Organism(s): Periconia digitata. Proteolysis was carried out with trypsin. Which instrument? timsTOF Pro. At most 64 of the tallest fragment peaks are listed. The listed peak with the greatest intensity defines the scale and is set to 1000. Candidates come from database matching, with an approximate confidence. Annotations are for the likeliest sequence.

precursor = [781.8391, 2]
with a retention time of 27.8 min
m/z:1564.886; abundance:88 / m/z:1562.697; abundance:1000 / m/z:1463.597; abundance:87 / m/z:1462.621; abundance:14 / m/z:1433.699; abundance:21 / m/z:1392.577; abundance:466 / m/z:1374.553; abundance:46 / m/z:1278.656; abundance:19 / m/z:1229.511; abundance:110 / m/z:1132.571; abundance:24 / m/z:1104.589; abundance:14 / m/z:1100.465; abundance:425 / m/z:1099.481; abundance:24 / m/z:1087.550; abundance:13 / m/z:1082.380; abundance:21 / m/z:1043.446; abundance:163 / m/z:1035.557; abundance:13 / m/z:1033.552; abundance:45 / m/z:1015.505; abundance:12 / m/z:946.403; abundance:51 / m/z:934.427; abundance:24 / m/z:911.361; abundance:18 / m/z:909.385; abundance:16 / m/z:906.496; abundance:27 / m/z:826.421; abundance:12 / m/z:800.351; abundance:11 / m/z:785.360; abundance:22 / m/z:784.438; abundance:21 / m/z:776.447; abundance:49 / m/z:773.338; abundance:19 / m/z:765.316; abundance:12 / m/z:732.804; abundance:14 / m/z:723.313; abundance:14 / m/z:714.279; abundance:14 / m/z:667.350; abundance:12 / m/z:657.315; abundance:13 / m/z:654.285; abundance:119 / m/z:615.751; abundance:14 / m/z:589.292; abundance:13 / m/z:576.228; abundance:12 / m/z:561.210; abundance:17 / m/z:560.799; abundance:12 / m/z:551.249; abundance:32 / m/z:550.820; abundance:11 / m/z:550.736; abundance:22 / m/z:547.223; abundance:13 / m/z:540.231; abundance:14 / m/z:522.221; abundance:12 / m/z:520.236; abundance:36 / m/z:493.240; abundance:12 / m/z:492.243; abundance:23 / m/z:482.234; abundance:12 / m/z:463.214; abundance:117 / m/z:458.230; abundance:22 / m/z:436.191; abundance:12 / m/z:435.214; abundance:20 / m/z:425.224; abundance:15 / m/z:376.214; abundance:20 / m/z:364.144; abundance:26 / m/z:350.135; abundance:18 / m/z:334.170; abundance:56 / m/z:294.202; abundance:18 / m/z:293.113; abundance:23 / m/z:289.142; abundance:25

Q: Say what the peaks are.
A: y3 +MFK 425.224; y4 +G 482.234; y6 +GN[Deamidated] 654.285; y8 +YE 946.403; y9 +P 1043.446; y9++ 522.221; y10 +G 1100.465; y10++ 550.736; y11 +E 1229.511; y12 +Y 1392.577; y13 +A 1463.597; b3 +VAY 334.170; b4 +E 463.214; b5 +G 520.236; b8 +PYE 909.385; y7-H2O 765.316; y12-H2O 1374.553; y13-H2O++ 723.313; a5 492.243; p-NH3++ 773.338; int YE 293.113

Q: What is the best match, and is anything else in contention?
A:
1. VAYEGPYEGN[Deamidated]GMFK	fairly high

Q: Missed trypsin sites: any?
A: No site was missed.

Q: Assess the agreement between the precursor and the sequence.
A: Computed m/z 781.8452, giving -7.8 ppm error.

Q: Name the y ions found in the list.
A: y3, y4, y6, y8, y9, y10, y11, y12 and y13.